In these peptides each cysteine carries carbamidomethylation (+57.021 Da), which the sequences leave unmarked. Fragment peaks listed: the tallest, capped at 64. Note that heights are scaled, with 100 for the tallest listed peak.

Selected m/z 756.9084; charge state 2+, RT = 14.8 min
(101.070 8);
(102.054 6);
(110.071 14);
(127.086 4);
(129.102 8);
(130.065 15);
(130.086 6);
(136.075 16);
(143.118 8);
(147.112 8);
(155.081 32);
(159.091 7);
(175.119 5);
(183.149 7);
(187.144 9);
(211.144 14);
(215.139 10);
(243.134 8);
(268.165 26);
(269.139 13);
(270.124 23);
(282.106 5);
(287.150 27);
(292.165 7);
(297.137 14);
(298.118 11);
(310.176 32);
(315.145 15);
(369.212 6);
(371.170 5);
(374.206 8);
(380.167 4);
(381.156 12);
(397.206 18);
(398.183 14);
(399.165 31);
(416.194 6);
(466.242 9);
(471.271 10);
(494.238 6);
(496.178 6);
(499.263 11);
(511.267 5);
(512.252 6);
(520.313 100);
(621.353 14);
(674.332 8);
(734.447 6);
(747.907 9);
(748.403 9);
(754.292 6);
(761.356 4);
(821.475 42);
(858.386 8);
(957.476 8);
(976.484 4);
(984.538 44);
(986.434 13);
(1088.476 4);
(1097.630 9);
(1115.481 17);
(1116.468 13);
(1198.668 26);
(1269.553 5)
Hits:
1. QWTLYSLTPLYK, 0.99
Mods: none | Elemental formula: C74H109N15O19 | Intensity explained: 63% | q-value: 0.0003 | Order taken from the database: Q1-W2, P9-L10
Peak labels: 101.07 a1, 129.10 y1-H2O, 130.09 y1-NH3, 136.08 immonium Y, 147.11 y1, 159.09 immonium W, 183.15 int PL-CO, 187.14 int TL-CO, 211.14 int PL, 215.14 int TL, 287.15 a2, 292.17 y2-H2O, 297.14 b2-H2O, 298.12 b2-NH3, 310.18 y2, 315.15 b2, 374.21 int PLY, 398.18 b3-H2O, 399.17 b3-NH3, 416.19 b3, 511.27 b4-H2O, 512.25 b4-NH3, 520.31 y4, 621.35 y5, 674.33 b5-H2O, 734.45 y6, 747.91 precursor-H2O^2, 748.40 precursor-H2O^2 M+1, 761.36 b6-H2O, 821.48 y7, 976.48 b8-NH3, 984.54 y8, 1097.63 y9, 1198.67 y10

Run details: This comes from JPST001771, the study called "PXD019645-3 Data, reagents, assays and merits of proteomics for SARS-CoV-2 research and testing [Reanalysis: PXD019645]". For digestion, trypsin was used. Instrument: Orbitrap Fusion Lumos.